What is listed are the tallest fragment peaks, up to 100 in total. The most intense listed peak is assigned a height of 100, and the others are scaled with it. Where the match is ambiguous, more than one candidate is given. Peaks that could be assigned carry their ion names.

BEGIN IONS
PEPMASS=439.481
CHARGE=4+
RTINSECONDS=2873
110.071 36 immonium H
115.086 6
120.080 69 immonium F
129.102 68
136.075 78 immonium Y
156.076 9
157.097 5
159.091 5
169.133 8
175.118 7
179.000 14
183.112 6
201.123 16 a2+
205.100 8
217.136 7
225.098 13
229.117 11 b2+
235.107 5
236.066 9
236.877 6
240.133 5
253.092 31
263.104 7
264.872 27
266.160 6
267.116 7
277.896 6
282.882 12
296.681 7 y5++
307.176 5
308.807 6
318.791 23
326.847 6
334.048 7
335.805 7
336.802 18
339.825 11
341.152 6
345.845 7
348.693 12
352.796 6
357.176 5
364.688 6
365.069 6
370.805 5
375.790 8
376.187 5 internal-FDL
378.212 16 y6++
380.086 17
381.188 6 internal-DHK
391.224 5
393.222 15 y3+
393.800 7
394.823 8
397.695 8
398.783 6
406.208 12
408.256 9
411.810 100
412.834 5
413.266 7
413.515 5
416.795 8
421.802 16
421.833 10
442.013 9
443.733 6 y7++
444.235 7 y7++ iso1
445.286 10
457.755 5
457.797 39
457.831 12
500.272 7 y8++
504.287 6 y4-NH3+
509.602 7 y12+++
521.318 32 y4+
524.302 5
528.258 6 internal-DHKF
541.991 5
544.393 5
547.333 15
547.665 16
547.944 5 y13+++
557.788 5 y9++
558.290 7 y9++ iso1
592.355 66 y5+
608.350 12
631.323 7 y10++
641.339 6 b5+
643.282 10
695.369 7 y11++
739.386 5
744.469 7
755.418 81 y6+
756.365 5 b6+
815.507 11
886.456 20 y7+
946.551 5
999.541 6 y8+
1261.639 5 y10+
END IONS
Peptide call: LDHKFDLMYAKRAF
How sure: 0.99
Other candidates: none close
Modified residues: none; Calculated mass: 1753.8974 Da; Matched intensity: 40%; Bond coverage: 11 of 13; Order not fixed by the main ion series: R12-F14

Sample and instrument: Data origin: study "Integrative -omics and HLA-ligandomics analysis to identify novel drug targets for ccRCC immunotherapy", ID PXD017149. The sample was obtained from Homo sapiens. Undigested sample; no protease applied. Data were collected with HCD fragmentation on LTQ Orbitrap.